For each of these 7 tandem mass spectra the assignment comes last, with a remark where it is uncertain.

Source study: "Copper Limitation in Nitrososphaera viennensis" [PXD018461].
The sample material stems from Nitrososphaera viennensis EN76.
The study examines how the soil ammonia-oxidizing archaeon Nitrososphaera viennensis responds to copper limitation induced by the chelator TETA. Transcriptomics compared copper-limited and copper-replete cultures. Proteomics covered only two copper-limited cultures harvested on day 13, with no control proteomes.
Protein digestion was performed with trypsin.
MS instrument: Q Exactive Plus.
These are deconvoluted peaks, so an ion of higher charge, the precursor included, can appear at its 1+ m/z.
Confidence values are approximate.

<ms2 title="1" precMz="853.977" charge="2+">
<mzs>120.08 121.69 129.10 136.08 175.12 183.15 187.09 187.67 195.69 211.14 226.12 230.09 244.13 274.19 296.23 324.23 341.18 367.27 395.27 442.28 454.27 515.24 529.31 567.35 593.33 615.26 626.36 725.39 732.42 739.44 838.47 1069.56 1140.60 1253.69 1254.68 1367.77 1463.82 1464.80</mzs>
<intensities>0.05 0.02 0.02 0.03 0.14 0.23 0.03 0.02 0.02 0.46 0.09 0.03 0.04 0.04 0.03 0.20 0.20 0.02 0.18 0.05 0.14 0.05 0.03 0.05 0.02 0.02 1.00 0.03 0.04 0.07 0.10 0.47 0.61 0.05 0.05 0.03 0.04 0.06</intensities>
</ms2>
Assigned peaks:
175.12 y1 +R
274.19 y2 +V
442.28 y4 +PA
529.31 y5 +S
626.36 y6 +P
739.44 y7 +I
1069.56 y10 +SEN
1140.60 y11 +A
1253.69 y12 +I
1463.82 y14 +PL
732.42 y14^2+
244.13 b2 +(carb)-SI
341.18 b3 +P
454.27 b4 +L
567.35 b5 +I
226.12 b2-18
183.15 internal-IP-28
211.14 internal-IP
324.23 internal-IPL
395.27 internal-PLIA
Best match: (carb)-SIPLIASENIPSPAVR
How sure: high, 90%
Bonds covered: 11 of 15
Taxon: Nitrososphaera viennensis
Order taken from the database: S1-I2, S7-N9, P13-A14

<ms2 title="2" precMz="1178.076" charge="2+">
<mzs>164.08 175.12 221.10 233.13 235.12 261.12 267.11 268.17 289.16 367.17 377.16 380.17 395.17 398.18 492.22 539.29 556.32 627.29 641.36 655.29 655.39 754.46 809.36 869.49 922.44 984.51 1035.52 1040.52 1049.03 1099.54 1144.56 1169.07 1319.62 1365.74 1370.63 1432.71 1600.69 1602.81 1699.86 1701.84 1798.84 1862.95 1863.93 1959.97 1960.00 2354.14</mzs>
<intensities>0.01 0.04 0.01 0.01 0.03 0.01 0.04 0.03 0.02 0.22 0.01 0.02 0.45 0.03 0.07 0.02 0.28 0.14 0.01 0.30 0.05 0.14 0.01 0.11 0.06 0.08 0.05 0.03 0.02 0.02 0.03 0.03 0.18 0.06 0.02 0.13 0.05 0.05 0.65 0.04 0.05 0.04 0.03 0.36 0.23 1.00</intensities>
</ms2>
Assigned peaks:
175.12 y1 +R
289.16 y2 +N
556.32 y5 +PAV
655.39 y6 +V
754.46 y7 +V
869.49 y8 +D
984.51 y9 +D
1099.54 y10 +D
1319.62 y12 +GY
1432.71 y13 +I
1602.81 y15 +GI
1699.86 y16 +P
1862.95 y17 +Y
1959.97 y18 +P
1049.03 y19^2+ +H
395.17 b4
492.22 b5 +P
655.29 b6 +Y
809.36 b8 +PG
922.44 b9 +I
1035.52 b10 +I
1370.63 b13 +GYD
1600.69 b15 +DD
1798.84 b17 +VV
539.29 y5-17
1040.52 y19-17^2+
377.16 b4-18
367.17 a4
627.29 a6
1169.07 prec-17^2+
2354.14 prec
233.13 internal-PY-28
235.12 internal-HP
261.12 internal-PY
267.11 internal-EH
268.17 internal-PGI
398.18 internal-HPY
641.36 internal-PYPGII
Best match: AGEHPYPGIIGYDDDVVPAVNR picked at isotope +1
How sure: very high, 99%
Bonds covered: 16 of 21
Taxon: Nitrososphaera viennensis
Order taken from the database: A1-E3, G11-Y12, P18-V20

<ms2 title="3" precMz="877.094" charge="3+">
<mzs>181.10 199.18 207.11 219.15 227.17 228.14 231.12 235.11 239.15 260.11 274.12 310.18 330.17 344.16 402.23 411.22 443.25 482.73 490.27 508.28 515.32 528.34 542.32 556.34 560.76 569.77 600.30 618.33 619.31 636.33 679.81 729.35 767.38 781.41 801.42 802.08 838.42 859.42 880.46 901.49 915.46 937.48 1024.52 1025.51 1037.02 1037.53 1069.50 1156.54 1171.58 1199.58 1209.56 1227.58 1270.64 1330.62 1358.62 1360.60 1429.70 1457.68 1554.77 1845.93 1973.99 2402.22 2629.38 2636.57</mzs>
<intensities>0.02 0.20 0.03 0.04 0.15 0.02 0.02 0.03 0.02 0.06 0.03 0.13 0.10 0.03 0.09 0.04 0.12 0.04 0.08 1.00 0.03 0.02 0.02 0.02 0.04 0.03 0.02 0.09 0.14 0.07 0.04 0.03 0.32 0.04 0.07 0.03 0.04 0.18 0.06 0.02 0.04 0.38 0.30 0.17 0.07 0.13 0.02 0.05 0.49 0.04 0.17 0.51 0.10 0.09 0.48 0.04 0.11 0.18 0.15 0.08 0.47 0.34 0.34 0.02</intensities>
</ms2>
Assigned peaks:
310.18 y2 +YK
411.22 y3 +T
508.28 y4 +P
636.33 y5 +Q
767.38 y6 +M
880.46 y7 +I
937.48 y8 +G
1024.52 y9 +S
1171.58 y10 +F
1270.64 y11 +V
618.33 b6
781.41 b7 +Y
838.42 b8 +G
1069.50 b11 +SGS
1156.54 b12 +S
1227.58 b13 +A
1358.62 b14 +M
679.81 b14^2+
1457.68 b15 +V
729.35 b15^2+
490.27 y4-18
619.31 y5-17
482.73 b10-18^2+
569.77 b12-18^2+
1209.56 b13-18
1199.58 a13
1330.62 a14
207.11 internal-FS-28
231.12 internal-MV
235.11 internal-FS
260.11 internal-MQ
Best match: RIGFGSYGSGSSAMVFSGIMQPTYK picked at isotope +1
How sure: very high, 99%
Bonds covered: 16 of 24
Taxon: Nitrososphaera viennensis
Order taken from the database: R1-S6, S9-S11, Y24-K25

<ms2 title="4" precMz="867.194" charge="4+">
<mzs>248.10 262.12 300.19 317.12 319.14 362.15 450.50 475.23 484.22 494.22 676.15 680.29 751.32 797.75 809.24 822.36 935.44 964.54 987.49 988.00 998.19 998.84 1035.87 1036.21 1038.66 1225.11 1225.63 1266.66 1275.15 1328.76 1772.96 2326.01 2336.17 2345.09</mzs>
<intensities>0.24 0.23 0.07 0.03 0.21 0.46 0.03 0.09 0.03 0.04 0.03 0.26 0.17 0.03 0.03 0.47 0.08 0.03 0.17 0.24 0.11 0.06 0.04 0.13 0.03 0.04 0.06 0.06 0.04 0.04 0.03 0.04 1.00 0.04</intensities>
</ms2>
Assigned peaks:
494.22 y4
680.29 y6 +GE
751.32 y7 +A
822.36 y8 +A
935.44 y9 +I
987.49 y18^2+
2336.17 y21 +PHK
248.10 b2 +(carb)-GF
362.15 b3 +N
475.23 b4 +L
262.12 internal-FN
300.19 internal-TVV
Best match: (carb)-GFNLNETVVLPHKPSRQPTIC(cam)VIAAGEMGMR
How sure: low, 40%

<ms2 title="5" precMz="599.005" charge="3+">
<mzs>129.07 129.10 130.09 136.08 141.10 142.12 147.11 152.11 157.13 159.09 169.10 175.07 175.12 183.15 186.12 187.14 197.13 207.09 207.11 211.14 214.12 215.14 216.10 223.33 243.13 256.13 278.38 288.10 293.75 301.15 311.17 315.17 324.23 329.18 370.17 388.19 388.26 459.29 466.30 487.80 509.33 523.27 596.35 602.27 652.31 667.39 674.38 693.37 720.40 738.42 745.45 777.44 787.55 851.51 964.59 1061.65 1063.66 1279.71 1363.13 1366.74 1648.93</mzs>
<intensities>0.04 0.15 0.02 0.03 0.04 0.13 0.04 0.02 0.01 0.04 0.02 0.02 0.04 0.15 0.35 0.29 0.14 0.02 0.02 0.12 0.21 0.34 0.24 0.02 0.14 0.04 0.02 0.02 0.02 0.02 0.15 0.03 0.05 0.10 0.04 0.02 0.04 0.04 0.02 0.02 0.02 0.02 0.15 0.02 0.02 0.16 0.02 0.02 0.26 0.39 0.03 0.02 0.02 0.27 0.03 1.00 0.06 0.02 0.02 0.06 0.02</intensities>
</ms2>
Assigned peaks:
147.11 y1 +K
388.26 y4 +AGL
459.29 y5 +A
596.35 y6 +H
667.39 y7 +A
738.42 y8 +A
851.51 y9 +L
964.59 y10 +L
1061.65 y11 +P
1279.71 y13 +SM
1366.74 y14 +S
215.14 b2 +IT
329.18 b3 +N
129.10 y1-18
130.09 y1-17
197.13 b2-18
311.17 b3-18
187.14 a2
129.07 internal-AG
175.07 internal-SS
183.15 internal-PL-28
186.12 internal-NV-28
211.14 internal-PL
214.12 internal-NV
216.10 internal-TN
301.15 internal-NVS
315.17 internal-TNV
324.23 internal-PLL
466.30 internal-PLLAA
Best match: ITNVSSMPLLAAHAAGLK picked at isotope +1
How sure: very high, 99%
Bonds covered: 13 of 17
Taxon: Nitrososphaera viennensis
Order taken from the database: I1-T2, S6-M7, A15-L17

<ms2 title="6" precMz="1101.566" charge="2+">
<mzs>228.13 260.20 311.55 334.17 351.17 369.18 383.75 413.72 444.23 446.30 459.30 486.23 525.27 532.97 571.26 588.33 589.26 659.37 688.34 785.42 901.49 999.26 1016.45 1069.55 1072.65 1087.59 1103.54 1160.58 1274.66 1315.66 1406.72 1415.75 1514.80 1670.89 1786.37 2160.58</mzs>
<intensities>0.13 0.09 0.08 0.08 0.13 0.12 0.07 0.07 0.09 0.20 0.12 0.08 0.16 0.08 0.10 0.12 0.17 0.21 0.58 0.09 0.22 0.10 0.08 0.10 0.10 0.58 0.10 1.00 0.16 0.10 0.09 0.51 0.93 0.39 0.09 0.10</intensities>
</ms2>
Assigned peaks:
459.30 y4
588.33 y5 +E
659.37 y6 +A
901.49 y8 +EL
1087.59 y10 +SV
1415.75 y13 +NDV
1514.80 y14 +V
1670.89 y16 +GV
369.18 b4
589.26 b6 +YG
688.34 b7 +V
1016.45 b10 +VND
351.17 b4-18
334.17 internal-LYG
Best match: N(-nh3)GTLYGVVNDVSVELAEAIQK
How sure: moderate, 70%

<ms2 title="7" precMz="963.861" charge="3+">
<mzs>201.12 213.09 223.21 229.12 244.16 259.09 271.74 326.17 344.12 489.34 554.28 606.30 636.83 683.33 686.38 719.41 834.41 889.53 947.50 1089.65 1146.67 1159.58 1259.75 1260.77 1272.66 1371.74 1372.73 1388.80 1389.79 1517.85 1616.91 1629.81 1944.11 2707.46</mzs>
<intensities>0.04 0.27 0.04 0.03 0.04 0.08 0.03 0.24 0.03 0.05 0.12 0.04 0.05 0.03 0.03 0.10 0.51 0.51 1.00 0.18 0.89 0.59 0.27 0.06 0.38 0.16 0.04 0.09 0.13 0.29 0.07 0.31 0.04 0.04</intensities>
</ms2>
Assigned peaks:
489.34 y4
889.53 y8
1089.65 y10 +SI
1146.67 y11 +G
1259.75 y12 +I
1388.80 y13 +E
1517.85 y14 +E
1616.91 y15 +V
606.30 b5
834.41 b7 +ID
947.50 b8 +L
1159.58 b10 +PD
1272.66 b11 +L
636.83 b11^2+
1371.74 b12 +V
686.38 b12^2+
1629.81 b14 +EE
201.12 internal-SI
213.09 internal-PD
229.12 internal-ID
259.09 internal-EE
326.17 internal-DLP
554.28 internal-PDLVE
683.33 internal-PDLVEE
Best match: RNSTFIDLPDLVEEIGSIGLTETLKK picked at isotope +1
How sure: high, 90%
Bonds covered: 12 of 25
Taxon: Nitrososphaera viennensis
Order taken from the database: R1-F5, I6-D7, P9-D10, S17-I18, G19-E22, T23-K26